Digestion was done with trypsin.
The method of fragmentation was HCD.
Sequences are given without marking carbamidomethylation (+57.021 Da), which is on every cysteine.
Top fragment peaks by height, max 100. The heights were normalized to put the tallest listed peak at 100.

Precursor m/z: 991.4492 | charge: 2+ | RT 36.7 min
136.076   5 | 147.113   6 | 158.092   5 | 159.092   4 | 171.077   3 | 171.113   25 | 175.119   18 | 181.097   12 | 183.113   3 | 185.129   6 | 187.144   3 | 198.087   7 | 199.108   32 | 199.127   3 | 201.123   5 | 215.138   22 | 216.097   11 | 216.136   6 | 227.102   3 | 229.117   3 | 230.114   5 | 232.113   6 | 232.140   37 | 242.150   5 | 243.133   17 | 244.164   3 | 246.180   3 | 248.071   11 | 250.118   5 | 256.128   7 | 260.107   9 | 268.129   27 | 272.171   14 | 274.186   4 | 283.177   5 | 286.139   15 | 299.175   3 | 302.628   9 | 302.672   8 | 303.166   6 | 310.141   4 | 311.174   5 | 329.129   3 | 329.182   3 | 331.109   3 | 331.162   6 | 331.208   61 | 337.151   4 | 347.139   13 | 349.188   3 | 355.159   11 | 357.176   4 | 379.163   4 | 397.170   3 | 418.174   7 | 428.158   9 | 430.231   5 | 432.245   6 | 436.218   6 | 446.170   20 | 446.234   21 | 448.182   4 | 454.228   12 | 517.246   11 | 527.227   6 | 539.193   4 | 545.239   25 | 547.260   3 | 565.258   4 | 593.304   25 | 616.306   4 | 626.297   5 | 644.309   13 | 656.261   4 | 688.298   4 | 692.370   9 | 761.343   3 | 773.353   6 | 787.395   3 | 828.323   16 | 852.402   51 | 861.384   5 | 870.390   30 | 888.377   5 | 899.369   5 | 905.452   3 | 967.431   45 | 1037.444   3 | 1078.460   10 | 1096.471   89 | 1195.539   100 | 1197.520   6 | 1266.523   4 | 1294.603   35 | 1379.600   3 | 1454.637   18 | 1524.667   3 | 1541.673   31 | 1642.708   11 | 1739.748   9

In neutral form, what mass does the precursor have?
1980.884 Da. Working: subtract the proton mass 1.00728 from the m/z, then multiply by 2.

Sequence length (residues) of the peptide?
Residues: 17.

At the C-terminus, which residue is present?
The residue is arginine (R).

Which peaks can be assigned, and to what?
158.092 -> y1-NH3; 171.113 -> internal PT-CO; 175.119 -> y1; 181.097 -> internal PT-H2O; 199.108 -> internal PT; 201.123 -> internal VE-CO; 215.138 -> a2; 227.102 -> internal EP; 229.117 -> internal VE; 232.113 -> internal CV-CO; 232.140 -> y2; 243.133 -> b2; 248.071 -> internal SC; 260.107 -> internal CV; 268.129 -> internal PTS-H2O; 286.139 -> internal PTS; 329.129 -> internal SCV-H2O; 331.208 -> y3; 347.139 -> internal SCV; 446.170 -> internal PTSC; 446.234 -> y4; 448.182 -> internal TSCV; 545.239 -> internal PTSCV; 593.304 -> y5; 644.309 -> internal PTSCVV; 688.298 -> b6; 692.370 -> y6; 852.402 -> y7; 861.384 -> y15-H2O 2+; 870.390 -> y15 2+; 967.431 -> y8; 1078.460 -> y9-H2O; 1096.471 -> y9; 1195.539 -> y10; 1294.603 -> y11; 1454.637 -> y12; 1541.673 -> y13; 1642.708 -> y14

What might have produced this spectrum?
IEPTSCVVEDCVFDVGR
Reliability: near certain

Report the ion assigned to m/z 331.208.
The signal at m/z 331.208 is annotated y3: the last 3 residues (VGR), charge 1+.

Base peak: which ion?
For m/z 1195.539, the assignment is y10: the last 10 residues (VEDCVFDVGR), charge 1+.

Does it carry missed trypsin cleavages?
The peptide contains none.

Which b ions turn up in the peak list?
b2 and b6.